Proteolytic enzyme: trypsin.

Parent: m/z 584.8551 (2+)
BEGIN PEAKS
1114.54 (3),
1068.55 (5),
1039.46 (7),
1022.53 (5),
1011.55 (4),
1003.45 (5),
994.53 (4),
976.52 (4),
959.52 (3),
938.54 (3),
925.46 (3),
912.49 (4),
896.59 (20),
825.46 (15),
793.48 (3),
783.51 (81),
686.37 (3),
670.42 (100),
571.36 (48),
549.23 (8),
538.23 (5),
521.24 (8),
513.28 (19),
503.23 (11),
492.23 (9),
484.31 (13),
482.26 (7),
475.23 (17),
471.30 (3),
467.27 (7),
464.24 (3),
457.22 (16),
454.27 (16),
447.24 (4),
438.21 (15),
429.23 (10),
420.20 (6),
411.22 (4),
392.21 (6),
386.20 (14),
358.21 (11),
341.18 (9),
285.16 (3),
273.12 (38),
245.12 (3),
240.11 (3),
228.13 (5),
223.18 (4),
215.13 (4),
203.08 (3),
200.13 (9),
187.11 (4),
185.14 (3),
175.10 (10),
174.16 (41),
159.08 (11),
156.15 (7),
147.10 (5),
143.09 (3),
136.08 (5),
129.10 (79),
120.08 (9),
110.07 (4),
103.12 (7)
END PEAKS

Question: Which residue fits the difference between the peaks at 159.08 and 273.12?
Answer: Peak-to-peak difference 114.04; matches asparagine (N), residue mass 114.04.

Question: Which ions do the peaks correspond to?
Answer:
* 159.08 = b2
* 187.11 = internal VS
* 228.13 = internal NL
* 245.12 = a3
* 273.12 = b3
* 285.16 = internal GNL
* 358.21 = a4
* 386.20 = b4
* 482.26 = b5-NH3
* 571.36 = y5
* 670.42 = y6
* 783.51 = y7
* 896.59 = y8

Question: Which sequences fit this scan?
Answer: TGNLLVSPVLR
Chance of being right: 0.98

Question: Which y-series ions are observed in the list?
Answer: y5, y6, y7 and y8.